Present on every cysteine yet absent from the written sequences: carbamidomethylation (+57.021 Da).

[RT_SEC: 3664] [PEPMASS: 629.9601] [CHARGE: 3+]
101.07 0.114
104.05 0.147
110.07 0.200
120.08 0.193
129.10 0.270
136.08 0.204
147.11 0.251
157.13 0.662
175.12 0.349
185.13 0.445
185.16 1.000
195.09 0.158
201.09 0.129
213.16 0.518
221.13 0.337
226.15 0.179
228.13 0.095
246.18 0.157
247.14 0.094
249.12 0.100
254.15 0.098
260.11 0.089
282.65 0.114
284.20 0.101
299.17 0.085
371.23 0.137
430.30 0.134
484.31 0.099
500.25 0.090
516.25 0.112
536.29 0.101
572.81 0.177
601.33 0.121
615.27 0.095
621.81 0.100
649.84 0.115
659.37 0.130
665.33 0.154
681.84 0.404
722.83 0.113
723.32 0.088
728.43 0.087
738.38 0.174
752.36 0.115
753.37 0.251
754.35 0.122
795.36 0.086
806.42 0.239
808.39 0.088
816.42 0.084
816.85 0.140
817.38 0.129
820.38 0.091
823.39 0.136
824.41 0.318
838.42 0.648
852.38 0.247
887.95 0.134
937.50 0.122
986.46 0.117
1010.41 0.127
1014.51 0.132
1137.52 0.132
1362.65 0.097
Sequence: ALAGMAECM(+15.99)IAANQHQR, probability 60%; or AIAGMAECM(+15.99)IAANQHQR, probability 25%
Leucine and isoleucine cannot be told apart here.
Peak annotations for the first candidate: immonium Q = 101.07; immonium M = 104.05; immonium H = 110.07; a2 = 157.13; y1 = 175.12; b2 = 185.13; internal AGM = 260.11; y12(2+) = 722.83; y6 = 753.37; y14(2+) = 816.85; y15-CH4SO(2+) = 820.38; y7 = 824.41; y15(2+) = 852.38; y8 = 937.50

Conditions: Proteolysis: trypsin. MS2 spectra: HCD, acquired on Orbitrap Exploris 480.